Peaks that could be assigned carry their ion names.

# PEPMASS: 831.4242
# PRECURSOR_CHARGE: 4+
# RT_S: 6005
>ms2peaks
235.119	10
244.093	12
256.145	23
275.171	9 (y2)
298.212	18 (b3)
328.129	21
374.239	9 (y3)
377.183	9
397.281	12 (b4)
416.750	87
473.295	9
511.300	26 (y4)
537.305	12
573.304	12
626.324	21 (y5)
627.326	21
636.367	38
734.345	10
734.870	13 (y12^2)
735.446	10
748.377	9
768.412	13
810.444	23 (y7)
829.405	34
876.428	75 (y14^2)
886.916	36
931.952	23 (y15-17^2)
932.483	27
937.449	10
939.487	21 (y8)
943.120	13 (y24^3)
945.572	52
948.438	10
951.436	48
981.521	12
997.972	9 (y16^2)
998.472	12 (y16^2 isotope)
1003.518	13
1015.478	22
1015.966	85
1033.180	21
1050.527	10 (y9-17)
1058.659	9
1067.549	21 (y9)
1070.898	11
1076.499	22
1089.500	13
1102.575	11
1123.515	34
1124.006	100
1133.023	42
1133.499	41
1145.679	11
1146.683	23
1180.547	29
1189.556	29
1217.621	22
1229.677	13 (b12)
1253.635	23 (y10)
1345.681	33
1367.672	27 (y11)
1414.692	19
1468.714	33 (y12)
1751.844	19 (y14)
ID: ILAVVPHGEIEAVDQPWTNWQEALDHVQK (confidence 99%)
Modified residues: none
Formula: C151H228N40O45
Monoisotopic mass: 3321.6782 Da
Mass error: -3.2 ppm
Explained intensity: 28%
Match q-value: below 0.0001
Organism: Escherichia coli
Precursor neutral mass: 3321.668 Da
Residues whose order the peaks leave open: I1-A3, P6-A12, D14-Q15, P16-W17, A23-L24, Q28-K29

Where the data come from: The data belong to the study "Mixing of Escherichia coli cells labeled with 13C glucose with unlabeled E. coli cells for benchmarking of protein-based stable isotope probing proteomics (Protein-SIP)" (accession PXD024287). Source species: Escherichia coli. Recorded for this sample: strain: K-12; material: cell pellet; medium: M9 minimal medium with glucose. Protease used: trypsin. Fragmentation by HCD; spectra measured on Q Exactive Plus.